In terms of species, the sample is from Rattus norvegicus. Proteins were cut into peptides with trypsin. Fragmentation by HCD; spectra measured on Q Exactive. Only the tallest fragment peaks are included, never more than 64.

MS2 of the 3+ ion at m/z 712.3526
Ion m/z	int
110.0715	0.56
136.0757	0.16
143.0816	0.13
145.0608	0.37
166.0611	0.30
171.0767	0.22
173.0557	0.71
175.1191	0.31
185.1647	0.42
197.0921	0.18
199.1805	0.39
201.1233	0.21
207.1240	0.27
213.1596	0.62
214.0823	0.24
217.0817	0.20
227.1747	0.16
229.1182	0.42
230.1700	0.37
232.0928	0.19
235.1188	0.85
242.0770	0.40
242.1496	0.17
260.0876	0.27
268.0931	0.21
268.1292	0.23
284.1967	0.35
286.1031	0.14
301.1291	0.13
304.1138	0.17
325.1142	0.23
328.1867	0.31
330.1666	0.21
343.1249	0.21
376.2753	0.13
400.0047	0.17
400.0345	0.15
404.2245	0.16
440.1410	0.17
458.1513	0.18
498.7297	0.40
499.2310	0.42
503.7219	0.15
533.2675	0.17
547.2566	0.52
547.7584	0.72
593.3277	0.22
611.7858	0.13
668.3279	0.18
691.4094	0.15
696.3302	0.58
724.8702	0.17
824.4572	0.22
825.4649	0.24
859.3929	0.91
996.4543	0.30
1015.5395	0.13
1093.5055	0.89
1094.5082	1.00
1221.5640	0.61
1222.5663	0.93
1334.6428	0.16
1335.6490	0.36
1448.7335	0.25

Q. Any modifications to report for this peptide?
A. No reportable modification.

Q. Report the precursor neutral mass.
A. 2134.036 Da, which is the difference m/z − 1.00728 multiplied by 3.

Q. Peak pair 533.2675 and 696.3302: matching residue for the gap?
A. A gap of 163.0627 fits tyrosine (Y), residue mass 163.0633.

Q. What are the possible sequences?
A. DGSTDLVLIGAPHYYEQTR 0.99

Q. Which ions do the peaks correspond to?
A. 175.1191 [y1] | 404.2245 [y3] | 533.2675 [y4] | 696.3302 [y5] | 859.3929 [y6] | 996.4543 [y7] | 498.7297 [y7 2+] | 1093.5055 [y8] | 547.2566 [y8 2+] | 1221.5640 [y10] | 1334.6428 [y11] | 173.0557 [b2] | 260.0876 [b3] | 242.0770 [b3-H2O] | 343.1249 [b4-H2O] | 458.1513 [b5-H2O] | 145.0608 [a2] | 232.0928 [a3] | 242.1496 [internal IGA] | 284.1967 [internal LIG] | 286.1031 [internal STD-H2O] | 304.1138 [internal STD] | 328.1867 [internal DLV] | 330.1666 [internal TDL] | 110.0715 [imm H] | 136.0757 [imm Y] | 499.2310 [y7 2+ 13C] | 1094.5082 [y8 13C]

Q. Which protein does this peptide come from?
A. Integrin alpha-D (Itgad, Q9QYE7), residues 471 to 489.